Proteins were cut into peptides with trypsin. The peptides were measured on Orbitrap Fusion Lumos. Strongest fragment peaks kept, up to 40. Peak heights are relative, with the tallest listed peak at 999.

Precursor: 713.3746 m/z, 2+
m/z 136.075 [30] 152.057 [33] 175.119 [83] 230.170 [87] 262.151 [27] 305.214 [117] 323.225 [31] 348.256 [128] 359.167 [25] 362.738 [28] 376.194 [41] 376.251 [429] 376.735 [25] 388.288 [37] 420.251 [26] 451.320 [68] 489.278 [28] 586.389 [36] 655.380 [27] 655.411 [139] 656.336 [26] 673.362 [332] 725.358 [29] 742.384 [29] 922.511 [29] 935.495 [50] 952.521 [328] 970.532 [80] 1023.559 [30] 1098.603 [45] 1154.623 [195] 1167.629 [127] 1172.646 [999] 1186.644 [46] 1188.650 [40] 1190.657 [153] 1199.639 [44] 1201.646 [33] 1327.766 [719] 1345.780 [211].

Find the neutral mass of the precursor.
Take the m/z, subtract 1.00728, multiply what remains by 2, and you get 1424.735 Da.

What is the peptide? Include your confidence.
(+304.21)-APLS(+79.97)PSLNSR (confidence 99%)

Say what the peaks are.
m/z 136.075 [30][unassigned] 152.057 [33][unassigned] 175.119 [83][y1] 230.170 [87][unassigned] 262.151 [27][y2] 305.214 [117][whole tag] 323.225 [31][unassigned] 348.256 [128][a1] 359.167 [25][y3-NH3] 362.738 [28][unassigned] 376.194 [41][y3] 376.251 [429][b1] 376.735 [25][unassigned] 388.288 [37][unassigned] 420.251 [26][unassigned] 451.320 [68][unassigned] 489.278 [28][y4] 586.389 [36][b3] 655.380 [27][unassigned] 655.411 [139][b4-H3PO4] 656.336 [26][y6-NH3] 673.362 [332][y6] 725.358 [29][unassigned] 742.384 [29][y7-H3PO4] 922.511 [29][unassigned] 935.495 [50][unassigned] 952.521 [328][y9-H3PO4] 970.532 [80][unassigned] 1023.559 [30][unassigned] 1098.603 [45][unassigned] 1154.623 [195][unassigned] 1167.629 [127][unassigned] 1172.646 [999][unassigned] 1186.644 [46][unassigned] 1188.650 [40][unassigned] 1190.657 [153][unassigned] 1199.639 [44][unassigned] 1201.646 [33][unassigned] 1327.766 [719][unassigned] 1345.780 [211][unassigned].

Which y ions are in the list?
y1, y2, y3, y4 and y6.